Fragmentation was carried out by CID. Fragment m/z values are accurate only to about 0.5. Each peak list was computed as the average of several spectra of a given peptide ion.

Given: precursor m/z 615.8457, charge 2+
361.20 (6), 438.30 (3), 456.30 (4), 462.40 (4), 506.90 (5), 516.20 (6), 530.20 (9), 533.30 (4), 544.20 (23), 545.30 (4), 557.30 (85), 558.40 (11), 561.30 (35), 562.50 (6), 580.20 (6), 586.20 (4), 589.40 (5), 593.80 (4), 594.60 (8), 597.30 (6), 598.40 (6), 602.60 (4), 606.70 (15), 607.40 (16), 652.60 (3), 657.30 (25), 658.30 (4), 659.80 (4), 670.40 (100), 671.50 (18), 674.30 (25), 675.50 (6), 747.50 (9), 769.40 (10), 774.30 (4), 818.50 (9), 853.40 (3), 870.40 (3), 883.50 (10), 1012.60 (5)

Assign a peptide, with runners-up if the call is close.
FAENVLPVSVR (99%)

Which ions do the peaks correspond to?
y3+ 361.20
y5+ 557.30
y6+ 670.40
y7+ 769.40
y8+ 883.50
y9+ 1012.60
y9++ 506.90
b5+ 561.30
b6+ 674.30
b8+ 870.40
b5-NH3+ 544.20
b6-NH3+ 657.30
b8-NH3+ 853.40
precursor-H2O++ 606.70
b5-NH3+ isotope 545.30
y5+ isotope 558.40
b6-NH3+ isotope 658.30
y6+ isotope 671.50